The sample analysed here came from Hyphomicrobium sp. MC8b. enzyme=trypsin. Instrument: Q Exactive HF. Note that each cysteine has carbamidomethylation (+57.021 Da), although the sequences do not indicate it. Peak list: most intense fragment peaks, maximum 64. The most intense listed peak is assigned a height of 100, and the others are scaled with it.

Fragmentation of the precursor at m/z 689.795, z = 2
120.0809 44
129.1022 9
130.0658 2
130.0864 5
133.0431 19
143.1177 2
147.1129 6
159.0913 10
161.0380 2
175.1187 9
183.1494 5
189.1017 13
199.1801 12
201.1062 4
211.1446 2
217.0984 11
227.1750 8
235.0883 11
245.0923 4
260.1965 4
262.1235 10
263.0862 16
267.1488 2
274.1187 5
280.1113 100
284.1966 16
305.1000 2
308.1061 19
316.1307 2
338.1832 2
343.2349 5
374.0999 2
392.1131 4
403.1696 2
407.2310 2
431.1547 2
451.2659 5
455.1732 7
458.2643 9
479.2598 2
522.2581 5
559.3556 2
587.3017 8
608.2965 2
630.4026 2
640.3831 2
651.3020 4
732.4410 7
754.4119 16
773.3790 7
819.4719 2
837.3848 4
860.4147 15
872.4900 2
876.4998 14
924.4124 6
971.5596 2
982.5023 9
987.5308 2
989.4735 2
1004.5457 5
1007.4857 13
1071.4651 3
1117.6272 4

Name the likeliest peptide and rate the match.
- CFFSWEDM[+15.9949]IK, 99%

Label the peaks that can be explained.
| m/z | ion |
|---|---|
| 120.08 | immonium F |
| 129.10 | y1-H2O+ |
| 130.09 | y1-NH3+ |
| 133.04 | a1+ |
| 147.11 | y1+ |
| 159.09 | immonium W |
| 260.20 | y2+ |
| 274.12 | int SW |
| 280.11 | a2+ |
| 308.11 | b2+ |
| 316.13 | int WE |
| 343.23 | y3-CH4SO+ |
| 374.10 | int EDM[+15.9949]-H2O |
| 392.11 | int EDM[+15.9949] |
| 407.23 | y3+ |
| 431.15 | int WED |
| 455.17 | b3+ |
| 522.26 | y4+ |
| 587.30 | y5-CH4SO+ |
| 651.30 | y5+ |
| 773.38 | y6-CH4SO+ |
| 837.38 | y6+ |
| 860.41 | y7-CH4SO+ |
| 924.41 | y7+ |
| 1007.49 | y8-CH4SO+ |
Probable co-eluting peptide: FNLQGSPLALYR (2+), giving y1+ 175.12, y2+ 338.18, y3+ 451.27, y6+ 732.44, y7+ 819.47, y9+ 1004.55